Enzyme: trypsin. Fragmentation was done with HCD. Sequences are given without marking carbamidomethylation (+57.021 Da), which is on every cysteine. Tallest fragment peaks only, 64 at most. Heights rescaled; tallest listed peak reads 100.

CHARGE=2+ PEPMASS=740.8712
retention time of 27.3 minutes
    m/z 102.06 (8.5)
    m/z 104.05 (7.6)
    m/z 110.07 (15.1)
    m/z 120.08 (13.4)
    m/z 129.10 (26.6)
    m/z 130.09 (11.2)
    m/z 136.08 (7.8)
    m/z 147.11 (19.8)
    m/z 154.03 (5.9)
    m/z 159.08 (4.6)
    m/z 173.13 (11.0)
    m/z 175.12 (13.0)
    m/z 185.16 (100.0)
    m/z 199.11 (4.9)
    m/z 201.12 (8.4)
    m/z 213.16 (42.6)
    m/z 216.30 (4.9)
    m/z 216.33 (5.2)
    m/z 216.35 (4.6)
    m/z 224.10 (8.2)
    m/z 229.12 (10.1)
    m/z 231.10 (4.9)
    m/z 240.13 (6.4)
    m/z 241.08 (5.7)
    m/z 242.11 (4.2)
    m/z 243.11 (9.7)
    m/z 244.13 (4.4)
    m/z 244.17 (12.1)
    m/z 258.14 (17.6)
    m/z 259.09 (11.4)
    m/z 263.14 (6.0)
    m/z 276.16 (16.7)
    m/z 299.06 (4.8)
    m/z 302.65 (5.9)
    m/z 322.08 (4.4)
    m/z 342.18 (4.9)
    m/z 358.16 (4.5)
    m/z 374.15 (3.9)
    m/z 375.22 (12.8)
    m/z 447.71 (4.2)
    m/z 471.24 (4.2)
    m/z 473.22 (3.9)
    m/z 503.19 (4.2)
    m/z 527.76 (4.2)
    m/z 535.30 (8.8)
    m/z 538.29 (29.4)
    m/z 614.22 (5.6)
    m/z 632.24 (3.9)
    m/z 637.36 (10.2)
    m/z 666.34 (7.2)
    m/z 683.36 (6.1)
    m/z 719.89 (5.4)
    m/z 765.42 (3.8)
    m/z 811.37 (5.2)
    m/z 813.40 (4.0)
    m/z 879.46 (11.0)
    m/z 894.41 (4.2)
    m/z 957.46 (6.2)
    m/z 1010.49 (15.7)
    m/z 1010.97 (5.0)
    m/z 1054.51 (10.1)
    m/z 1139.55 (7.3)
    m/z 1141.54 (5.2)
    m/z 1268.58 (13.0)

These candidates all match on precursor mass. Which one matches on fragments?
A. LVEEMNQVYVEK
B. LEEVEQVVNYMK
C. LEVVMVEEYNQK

The answer is A. Counting the matched b and y ions gives 11 for A, 3 for B and 2 for C.

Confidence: 99%
Assigned peaks:
- y1 +K, 147.11
- y2 +E, 276.16
- y3 +V, 375.22
- y4 +Y, 538.29
- y5 +V, 637.36
- y6 +Q, 765.42
- y7 +N, 879.46
- y9 +EM, 1139.55
- y10 +E, 1268.58
- b2 +LV, 213.16
- b4 +EE, 471.24
- y1-H2O, 129.10
- y1-NH3, 130.09
- y2-H2O, 258.14
- a2, 185.16
- int(VE-CO), 201.12
- int(VE), 229.12
- int(EE-CO), 231.10
- int(EE-H2O), 241.08
- int(NQ), 243.11
- int(EE), 259.09
- int(VY), 263.14
- int(NQV), 342.18
- int(VEE), 358.16
- int(MNQV), 473.22
- int(EMNQ), 503.19
- imm(E), 102.06
- imm(M), 104.05
- imm(Y), 136.08